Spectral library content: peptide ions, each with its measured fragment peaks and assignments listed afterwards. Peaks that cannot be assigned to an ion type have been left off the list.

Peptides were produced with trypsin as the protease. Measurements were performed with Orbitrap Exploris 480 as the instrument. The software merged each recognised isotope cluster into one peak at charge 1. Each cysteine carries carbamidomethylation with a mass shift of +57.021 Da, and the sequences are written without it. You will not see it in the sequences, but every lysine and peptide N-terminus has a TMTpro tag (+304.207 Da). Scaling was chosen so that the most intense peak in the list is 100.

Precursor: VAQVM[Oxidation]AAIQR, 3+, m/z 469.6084
175.1186 30 y1
286.1504 24 y2-NH3
303.1768 18 y2
305.2140 13 whole tag
376.2877 10 a1
404.2824 99 b1
416.2607 25 y3
475.3191 90 b2
487.2983 35 y4
558.3350 100 y5
575.3828 9 a3
603.3784 100 b3
641.3716 60 y6-CH4SO
702.4472 36 b4
705.3716 18 y6
740.4416 19 y7-CH4SO
Match probability: 99%